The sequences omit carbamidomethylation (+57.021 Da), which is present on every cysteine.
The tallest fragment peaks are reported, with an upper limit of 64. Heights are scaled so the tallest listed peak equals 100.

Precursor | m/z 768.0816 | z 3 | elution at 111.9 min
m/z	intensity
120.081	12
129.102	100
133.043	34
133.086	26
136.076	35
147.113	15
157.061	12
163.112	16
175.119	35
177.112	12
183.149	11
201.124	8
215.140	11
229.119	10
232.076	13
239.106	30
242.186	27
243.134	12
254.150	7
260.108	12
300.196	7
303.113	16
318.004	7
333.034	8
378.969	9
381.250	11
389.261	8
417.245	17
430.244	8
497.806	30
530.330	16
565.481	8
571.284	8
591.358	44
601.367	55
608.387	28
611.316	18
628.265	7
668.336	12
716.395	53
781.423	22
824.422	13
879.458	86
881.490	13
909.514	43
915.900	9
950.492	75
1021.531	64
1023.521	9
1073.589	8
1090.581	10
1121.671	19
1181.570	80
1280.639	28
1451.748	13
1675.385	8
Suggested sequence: LKPIGSGAQGIVCAAYDAILER, 99%
Modified residues: only the fixed ones; Error: +3.4 ppm; Cleavages seen: 12 of 21; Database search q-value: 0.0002; Protein's organism: Homo sapiens; Cleavage: one end was not made by the enzyme; Residues whose order the peaks leave open: L1-K2, P3-G10, L20-E21
Explained peaks:
- C(cam) immonium, 133.043
- Y immonium, 136.076
- y1, 175.119
- internal-LE-CO, 215.140
- internal-CA, 232.076
- b2, 242.186
- internal-LE, 243.134
- internal-VC, 260.108
- internal-CAA, 303.113
- y3, 417.245
- y4, 530.330
- y5, 601.367
- y6, 716.395
- y7, 879.458
- b10, 909.514
- y8, 950.492
- y9, 1021.531
- b12, 1121.671
- y10, 1181.570
- y11, 1280.639

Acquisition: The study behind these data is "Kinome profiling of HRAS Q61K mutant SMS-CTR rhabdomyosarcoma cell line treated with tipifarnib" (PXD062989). Organism: Homo sapiens. Protein cleavage by trypsin. The measurements used Q Exactive HF as the mass spectrometer and HCD for fragmentation.